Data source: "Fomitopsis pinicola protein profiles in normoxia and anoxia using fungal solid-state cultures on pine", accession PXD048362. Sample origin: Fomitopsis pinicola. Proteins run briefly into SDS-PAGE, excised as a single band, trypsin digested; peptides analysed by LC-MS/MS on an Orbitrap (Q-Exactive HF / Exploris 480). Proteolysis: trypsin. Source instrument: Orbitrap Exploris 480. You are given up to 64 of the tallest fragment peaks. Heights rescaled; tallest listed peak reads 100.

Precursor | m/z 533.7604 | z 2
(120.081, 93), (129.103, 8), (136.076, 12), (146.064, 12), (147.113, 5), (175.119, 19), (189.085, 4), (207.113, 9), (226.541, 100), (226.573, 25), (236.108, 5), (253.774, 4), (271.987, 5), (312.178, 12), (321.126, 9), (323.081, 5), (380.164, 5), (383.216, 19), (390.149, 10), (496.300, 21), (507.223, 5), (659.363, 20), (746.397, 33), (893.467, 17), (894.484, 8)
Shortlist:
1. (ac)-MFSYLAHR: 0.99
PTMs: acetylation on the N-terminus | Molecular formula: C49H71N13O12S | Monoisotopic mass: 1065.5066 Da | Matched intensity: 60% | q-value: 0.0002 | Measured neutral mass: 1065.506 Da | Stretches of unproven order: none
Ion assignments: 120.081: imm F, 136.076: imm Y, 146.064: a1, 175.119: y1, 312.178: y2, 321.126: b2, 380.164: a3, 383.216: y3, 390.149: b3-H2O, 496.300: y4, 659.363: y5, 746.397: y6, 893.467: y7